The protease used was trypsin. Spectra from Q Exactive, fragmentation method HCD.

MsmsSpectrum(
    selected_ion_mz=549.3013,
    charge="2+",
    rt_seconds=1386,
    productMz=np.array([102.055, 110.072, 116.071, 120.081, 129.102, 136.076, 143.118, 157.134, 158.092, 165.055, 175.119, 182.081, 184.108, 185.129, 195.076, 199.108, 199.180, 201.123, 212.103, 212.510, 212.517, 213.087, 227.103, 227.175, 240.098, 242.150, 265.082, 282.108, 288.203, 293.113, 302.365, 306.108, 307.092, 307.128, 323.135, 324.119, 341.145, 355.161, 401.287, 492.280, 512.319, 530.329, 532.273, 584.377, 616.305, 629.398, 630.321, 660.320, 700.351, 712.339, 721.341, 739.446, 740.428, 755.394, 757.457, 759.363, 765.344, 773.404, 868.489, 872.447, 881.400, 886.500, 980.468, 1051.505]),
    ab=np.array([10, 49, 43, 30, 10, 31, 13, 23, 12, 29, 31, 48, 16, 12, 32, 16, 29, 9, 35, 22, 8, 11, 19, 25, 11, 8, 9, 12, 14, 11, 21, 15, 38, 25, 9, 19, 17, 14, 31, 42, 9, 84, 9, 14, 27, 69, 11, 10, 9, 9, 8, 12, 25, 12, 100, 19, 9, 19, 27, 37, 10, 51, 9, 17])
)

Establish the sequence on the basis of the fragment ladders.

Precursor at m/z 549.3013 and 2+, hence neutral mass 1096.588 Da.

For the y series, read from the C-terminus and start from water plus a proton (19.018):
y1 175.119: +156.101 = R
y2 288.203: +113.084 = L/I
y3 401.287: +113.084 = L/I
y4 530.329: +129.042 = E
y5 629.398: +99.069 = V
y6 757.457: +128.059 = Q
y7 886.500: +129.043 = E
From the final y ion to the full peptide (MH+): 211.10 = a gap consistent with N + P

From a start of one proton (1.007), the b ions read from the N-terminal end:
b2 212.103: +211.096 = a gap consistent with N + P
b3 341.145: +129.042 = E

Combined: {211.096}EQVELLR. These steps give only the mass of each gap. Mass does not tell L from I, so L stands for either.

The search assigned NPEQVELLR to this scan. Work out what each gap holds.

- NP: calculated 211.096, observed 211.096
Peptide mass: 1096.588 Da (calculated).

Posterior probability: 99%
Peak identities:
757.457 → y6
530.329 → y4
629.398 → y5
886.500 → y7
492.280 → y8 2+
212.103 → b2
195.076 → b2-NH3
175.119 → y1
401.287 → y3
199.180 → LL-CO internal
868.489 → y7-H2O
227.175 → LL internal
740.428 → y6-NH3
324.119 → b3-NH3
227.103 → PE internal
341.145 → b3
184.108 → a2
199.108 → PE-CO internal
355.161 → PEQ internal
288.203 → y2
158.092 → y1-NH3
739.446 → y6-H2O
102.055 → E immonium
512.319 → y4-H2O
323.135 → b3-H2O